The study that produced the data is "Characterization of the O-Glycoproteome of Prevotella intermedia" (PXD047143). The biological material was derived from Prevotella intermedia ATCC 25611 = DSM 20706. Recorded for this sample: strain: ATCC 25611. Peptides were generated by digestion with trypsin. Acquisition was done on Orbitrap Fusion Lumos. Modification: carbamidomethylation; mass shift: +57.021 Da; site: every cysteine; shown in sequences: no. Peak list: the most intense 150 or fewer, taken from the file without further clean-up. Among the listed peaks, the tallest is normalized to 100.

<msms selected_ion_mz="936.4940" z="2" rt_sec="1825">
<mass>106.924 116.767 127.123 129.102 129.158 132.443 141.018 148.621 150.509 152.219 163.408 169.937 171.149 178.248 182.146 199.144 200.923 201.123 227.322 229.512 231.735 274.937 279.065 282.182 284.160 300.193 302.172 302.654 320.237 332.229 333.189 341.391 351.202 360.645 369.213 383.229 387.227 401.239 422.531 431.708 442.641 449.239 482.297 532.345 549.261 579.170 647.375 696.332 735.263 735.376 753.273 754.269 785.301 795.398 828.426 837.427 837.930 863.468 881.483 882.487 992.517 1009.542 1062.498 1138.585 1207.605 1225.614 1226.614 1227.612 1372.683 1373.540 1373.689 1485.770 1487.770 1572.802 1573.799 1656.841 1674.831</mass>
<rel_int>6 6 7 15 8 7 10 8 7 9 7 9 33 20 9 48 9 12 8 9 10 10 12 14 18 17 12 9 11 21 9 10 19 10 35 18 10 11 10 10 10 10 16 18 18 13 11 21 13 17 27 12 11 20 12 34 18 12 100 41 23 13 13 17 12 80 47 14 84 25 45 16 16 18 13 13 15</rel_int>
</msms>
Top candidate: VVTSLFSEQPHDSLGKK (prob. 0.99)
Precursor mass error: -2.9 ppm; Matched intensity: 63%; Bond coverage: 11 of 16; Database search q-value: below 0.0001; Measured neutral mass: 1870.973 Da
Assigned peaks:
y3 332.229
y5 532.345
y8 881.483
y9 1009.542
y10 1138.585
y12 1372.683
y13 1485.770
y14 1572.802
y15++ 837.427
b2 199.144
b3 300.193
b4 387.227
b6 647.375
b11 1225.614
y1-H2O 129.102
y8-H2O 863.468
y9-NH3 992.517
y15-H2O++ 828.426
b3-H2O 282.182
b4-H2O 369.213
b5-H2O 482.297
b11-H2O 1207.605
a2 171.149
int(VT) 201.123
int(TSL-H2O) 284.160
int(TSL) 302.172
int(VTSL) 401.239
int(TSLF) 449.239
y15++ isotope 837.930
y8 isotope 882.487
b11 isotope 1226.614
b11 2nd isotope 1227.612
y12 isotope 1373.689
y14 isotope 1573.799